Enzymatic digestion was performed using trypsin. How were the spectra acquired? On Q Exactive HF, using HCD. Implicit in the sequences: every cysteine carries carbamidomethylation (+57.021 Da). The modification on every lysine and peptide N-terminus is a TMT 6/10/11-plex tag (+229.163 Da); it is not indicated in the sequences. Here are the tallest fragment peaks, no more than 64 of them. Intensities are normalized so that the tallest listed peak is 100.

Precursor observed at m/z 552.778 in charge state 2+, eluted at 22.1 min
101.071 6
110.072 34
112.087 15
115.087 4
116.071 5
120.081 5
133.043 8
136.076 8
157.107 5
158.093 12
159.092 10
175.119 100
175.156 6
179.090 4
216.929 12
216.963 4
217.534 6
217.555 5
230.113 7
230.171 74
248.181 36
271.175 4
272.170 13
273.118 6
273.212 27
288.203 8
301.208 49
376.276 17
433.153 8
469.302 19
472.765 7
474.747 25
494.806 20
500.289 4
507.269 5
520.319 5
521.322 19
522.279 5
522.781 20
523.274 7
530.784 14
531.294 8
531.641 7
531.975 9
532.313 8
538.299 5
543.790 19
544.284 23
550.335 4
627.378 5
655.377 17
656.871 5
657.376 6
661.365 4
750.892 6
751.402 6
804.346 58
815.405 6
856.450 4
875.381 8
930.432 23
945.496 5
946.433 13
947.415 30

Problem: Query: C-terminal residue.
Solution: R = arginine.

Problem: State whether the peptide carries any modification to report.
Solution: Modifications to report: none.

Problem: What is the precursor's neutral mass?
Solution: The value is 1103.541 Da, the product of (m/z − 1.00728) and 2.

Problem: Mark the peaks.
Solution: 175.119: y1 +R, 804.346: y6, 301.208: b1 +A, 469.302: b3 +PA, 655.377: b4 +W, 815.405: b5 +C, 930.432: b6 +D, 157.107: y1-H2O, 158.093: y1-NH3, 273.118: y2-NH3, 433.153: y3-NH3, 273.212: a1, 112.087: R-NH3 immonium, 133.043: C(cam) immonium, 159.092: W immonium, 230.171: whole tag

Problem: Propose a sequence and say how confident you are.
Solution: APAWCDR, 0.95

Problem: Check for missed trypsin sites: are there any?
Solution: Zero missed sites.

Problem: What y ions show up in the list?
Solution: y1 and y6.

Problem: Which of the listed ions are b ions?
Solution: b1, b3, b4, b5 and b6.

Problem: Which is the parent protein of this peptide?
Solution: Type II inositol 1,4,5-trisphosphate 5-phosphatase (Inpp5b, D4A2N2), residues 602 to 608.